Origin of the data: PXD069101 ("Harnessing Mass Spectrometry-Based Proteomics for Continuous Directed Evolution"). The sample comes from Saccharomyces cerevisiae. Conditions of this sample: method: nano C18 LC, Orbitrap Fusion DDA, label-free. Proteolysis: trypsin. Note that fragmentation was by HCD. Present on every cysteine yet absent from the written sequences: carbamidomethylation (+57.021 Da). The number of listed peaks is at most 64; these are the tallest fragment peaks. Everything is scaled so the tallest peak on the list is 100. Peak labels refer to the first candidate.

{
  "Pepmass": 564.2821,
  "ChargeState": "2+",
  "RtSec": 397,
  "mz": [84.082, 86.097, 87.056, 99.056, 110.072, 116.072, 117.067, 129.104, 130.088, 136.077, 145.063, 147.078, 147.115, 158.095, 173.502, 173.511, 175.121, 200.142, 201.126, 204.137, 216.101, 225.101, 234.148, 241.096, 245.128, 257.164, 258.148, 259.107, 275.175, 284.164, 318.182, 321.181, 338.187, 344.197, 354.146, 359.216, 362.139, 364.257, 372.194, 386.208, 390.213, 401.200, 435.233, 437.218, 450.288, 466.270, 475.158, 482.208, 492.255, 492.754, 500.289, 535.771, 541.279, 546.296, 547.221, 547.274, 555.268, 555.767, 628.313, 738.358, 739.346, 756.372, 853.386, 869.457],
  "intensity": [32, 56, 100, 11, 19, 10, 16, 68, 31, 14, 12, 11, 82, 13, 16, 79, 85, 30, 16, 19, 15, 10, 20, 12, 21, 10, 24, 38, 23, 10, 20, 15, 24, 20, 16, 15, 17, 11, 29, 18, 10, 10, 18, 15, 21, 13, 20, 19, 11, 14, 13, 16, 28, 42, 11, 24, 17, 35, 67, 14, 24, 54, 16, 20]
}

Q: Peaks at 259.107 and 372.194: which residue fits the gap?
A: It works out to 113.087, which fits leucine or isoleucine (L/I) (residue mass 113.084).

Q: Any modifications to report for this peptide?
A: Modifications to report: none.

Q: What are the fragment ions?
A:
| m/z | ion |
|---|---|
| 84.08 | immonium K-NH3 |
| 86.10 | immonium L/I |
| 87.06 | immonium N |
| 110.07 | immonium H |
| 117.07 | a2 |
| 129.10 | y1-H2O |
| 130.09 | y1-NH3 |
| 145.06 | b2 |
| 147.12 | y1 |
| 216.10 | int(QS) |
| 225.10 | int(SH) |
| 241.10 | b3-H2O |
| 257.16 | y2-H2O |
| 258.15 | y2-NH3 |
| 259.11 | b3 |
| 275.18 | y2 |
| 344.20 | a4 |
| 354.15 | int(SHE) |
| 372.19 | b4 |
| 386.21 | y3-H2O |
| 435.23 | y7 2+ |
| 482.21 | int(QSHE) |
| 492.26 | y8 2+ |
| 535.77 | y9 2+ |
| 541.28 | y4 |
| 555.77 | parent-NH3 2+ |
| 628.31 | y5 |
| 738.36 | y6-H2O |
| 739.35 | y6-NH3 |
| 756.37 | y6 |
| 853.39 | b8 |
| 869.46 | y7 |

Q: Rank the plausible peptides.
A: {"GSNLQSHEQK": "99%"}

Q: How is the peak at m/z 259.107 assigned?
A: Peak at m/z 259.107, assigned b3: the first 3 residues (GSN), charge 1+.